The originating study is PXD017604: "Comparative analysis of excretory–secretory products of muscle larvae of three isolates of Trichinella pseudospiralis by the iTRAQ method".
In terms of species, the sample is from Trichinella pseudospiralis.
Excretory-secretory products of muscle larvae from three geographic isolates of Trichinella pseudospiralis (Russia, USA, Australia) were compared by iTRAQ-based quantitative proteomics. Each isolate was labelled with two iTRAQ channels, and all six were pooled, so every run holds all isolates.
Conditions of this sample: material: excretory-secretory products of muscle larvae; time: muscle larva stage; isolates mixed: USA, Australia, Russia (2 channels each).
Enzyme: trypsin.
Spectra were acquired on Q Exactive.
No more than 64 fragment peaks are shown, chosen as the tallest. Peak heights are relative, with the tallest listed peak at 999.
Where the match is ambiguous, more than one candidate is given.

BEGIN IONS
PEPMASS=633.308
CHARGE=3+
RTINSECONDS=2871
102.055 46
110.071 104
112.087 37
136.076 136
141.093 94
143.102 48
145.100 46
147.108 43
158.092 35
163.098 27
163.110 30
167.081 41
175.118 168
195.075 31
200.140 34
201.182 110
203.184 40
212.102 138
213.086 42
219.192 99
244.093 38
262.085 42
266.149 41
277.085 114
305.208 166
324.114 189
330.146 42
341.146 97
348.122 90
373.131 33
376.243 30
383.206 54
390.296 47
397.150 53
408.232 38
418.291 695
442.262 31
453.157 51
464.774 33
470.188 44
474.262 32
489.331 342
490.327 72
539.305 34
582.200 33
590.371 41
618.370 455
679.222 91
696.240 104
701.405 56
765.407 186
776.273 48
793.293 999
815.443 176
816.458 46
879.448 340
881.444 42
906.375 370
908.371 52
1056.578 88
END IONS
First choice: (+304.21)-IAEM(+15.99)NILPNEEC(+45.99)R, probability 0.99
Chemical formula: C71[13C]7H132N21[15N]O26S3
Calculated mass: 1896.9050 Da
Observed mass: 1896.902 Da
Labelled peaks: 175.118 -> y1 +R | 324.114 -> y2 +C(+45.99) | 453.157 -> y3 +E | 582.200 -> y4 +E | 696.240 -> y5 +N | 793.293 -> y6 +P | 397.150 -> y6++ | 906.375 -> y7 +L | 418.291 -> b1 +(+304.21)-I | 489.331 -> b2 +A | 618.370 -> b3 +E | 765.407 -> b4 +M(+15.99) | 879.448 -> b5 +N | 158.092 -> y1-NH3 | 776.273 -> y6-NH3 | 701.405 -> b4-CH4SO | 390.296 -> a1 | 212.102 -> int(PN) | 244.093 -> int(NE) | 262.085 -> int(M(+15.99)N) | 277.085 -> int(EM(+15.99)) | 341.146 -> int(PNE) | 348.122 -> int(AEM(+15.99)) | 373.131 -> int(NEE) | 470.188 -> int(PNEE) | 102.055 -> immonium E | 112.087 -> immonium R-NH3